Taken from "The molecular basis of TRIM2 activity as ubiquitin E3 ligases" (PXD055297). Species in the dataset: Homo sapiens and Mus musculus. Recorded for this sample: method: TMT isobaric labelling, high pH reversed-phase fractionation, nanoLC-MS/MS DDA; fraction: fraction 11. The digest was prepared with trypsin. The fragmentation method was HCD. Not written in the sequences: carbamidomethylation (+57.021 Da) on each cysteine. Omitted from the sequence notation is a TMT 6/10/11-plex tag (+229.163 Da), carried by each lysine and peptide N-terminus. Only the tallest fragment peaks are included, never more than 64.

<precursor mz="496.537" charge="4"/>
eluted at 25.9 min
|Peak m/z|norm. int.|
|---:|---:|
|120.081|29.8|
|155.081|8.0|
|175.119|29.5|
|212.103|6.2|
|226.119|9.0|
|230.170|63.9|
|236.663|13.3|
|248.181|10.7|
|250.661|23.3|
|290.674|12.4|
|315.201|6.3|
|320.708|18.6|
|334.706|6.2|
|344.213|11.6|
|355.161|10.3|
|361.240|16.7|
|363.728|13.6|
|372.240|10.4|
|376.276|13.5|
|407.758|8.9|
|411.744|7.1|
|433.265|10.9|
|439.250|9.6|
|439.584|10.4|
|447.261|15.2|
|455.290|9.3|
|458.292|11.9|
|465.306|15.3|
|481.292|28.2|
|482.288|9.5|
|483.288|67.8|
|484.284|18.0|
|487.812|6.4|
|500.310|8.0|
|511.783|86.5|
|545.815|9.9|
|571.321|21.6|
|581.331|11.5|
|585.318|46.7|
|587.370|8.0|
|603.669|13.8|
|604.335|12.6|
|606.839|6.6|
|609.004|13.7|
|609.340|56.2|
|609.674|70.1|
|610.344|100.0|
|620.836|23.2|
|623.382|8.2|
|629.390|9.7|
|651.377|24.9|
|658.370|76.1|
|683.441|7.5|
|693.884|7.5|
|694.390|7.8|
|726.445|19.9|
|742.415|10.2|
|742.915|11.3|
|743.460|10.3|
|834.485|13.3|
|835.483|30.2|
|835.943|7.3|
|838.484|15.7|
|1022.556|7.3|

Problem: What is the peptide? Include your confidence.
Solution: NRPAPGAEFAPNKR
Confidence: 0.99

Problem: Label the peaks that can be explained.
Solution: {"Imm-F": 120.08, "internal-PG": 155.08, "y1": 175.12, "internal-PN": 212.10, "internal-APG": 226.12, "whole tag": 230.17, "b2²⁺": 250.66, "b3-NH3²⁺": 290.67, "y3-NH3²⁺": 315.20, "b4²⁺": 334.71, "b1": 344.21, "internal-PGAE": 355.16, "y4-NH3²⁺": 363.73, "y4²⁺": 372.24, "y5²⁺": 407.76, "b6²⁺": 411.74, "y10³⁺": 439.25, "y10³⁺ M+1": 439.58, "b7²⁺": 447.26, "y6²⁺": 481.29, "b2-NH3": 483.29, "b2": 500.31, "b8²⁺": 511.78, "y7²⁺": 545.82, "y8²⁺": 581.33, "b9²⁺": 585.32, "b10²⁺": 620.84, "y3-NH3": 629.39, "b4-NH3": 651.38, "y10²⁺": 658.37, "y11²⁺": 693.88, "y11²⁺ M+1": 694.39, "y4-NH3": 726.45, "y12²⁺": 742.42, "y12²⁺ M+1": 742.92, "b8": 1022.56}

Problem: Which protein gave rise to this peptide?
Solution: Non-POU domain-containing octamer-binding protein (Nono, Q99K48, Mus musculus), residues 457 to 470.